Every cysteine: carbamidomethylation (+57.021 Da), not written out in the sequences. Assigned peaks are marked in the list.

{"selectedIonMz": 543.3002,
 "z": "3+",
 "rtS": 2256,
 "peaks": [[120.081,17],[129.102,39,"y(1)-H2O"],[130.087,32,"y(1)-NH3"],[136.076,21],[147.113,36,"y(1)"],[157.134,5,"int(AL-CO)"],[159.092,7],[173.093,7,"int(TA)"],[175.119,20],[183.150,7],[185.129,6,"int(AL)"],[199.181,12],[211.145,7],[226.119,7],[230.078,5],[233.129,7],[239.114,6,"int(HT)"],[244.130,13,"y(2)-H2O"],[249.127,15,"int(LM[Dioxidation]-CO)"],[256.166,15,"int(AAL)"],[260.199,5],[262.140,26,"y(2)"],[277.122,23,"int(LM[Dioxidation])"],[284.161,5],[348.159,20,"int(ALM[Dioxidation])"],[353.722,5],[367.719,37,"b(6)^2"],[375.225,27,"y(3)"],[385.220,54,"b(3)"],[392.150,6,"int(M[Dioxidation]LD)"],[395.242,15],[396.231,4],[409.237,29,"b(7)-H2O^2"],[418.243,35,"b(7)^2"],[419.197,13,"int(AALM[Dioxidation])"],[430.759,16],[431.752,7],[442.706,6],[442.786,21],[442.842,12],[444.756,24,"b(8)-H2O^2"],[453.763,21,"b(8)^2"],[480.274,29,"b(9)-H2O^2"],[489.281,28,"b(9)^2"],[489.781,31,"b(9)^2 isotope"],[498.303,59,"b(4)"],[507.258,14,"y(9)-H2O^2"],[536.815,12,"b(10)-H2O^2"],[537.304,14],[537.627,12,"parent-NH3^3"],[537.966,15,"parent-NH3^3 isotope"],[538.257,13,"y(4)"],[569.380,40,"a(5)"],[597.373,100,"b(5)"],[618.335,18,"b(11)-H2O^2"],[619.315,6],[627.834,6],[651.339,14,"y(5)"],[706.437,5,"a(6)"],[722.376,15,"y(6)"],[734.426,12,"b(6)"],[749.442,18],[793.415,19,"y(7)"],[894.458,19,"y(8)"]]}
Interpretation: RLDLVHTAALM[Dioxidation]LDK (prob. 0.90)
Mods: dioxidation on M11; Error: +1.5 ppm; Share of listed intensity explained: 79%; Cleavages seen: 11 of 13; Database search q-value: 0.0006; Source protein: U5 small nuclear ribonucleoprotein 200 kDa helicase (SNRNP200, O75643); Neutral mass: 1626.879 Da

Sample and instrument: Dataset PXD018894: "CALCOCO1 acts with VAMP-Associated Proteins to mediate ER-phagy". Material from Homo sapiens was analysed. Experimental condition: strain: Flp-In T-REx HEK293; material: cell lysate; genotype: stable expression of EGFP-CALCOCO1; treatment: bait: EGFP-CALCOCO1; extract: GFP immunoprecipitate. Digestion protease: trypsin. The instrument in this experiment was Q Exactive; ions were fragmented by HCD.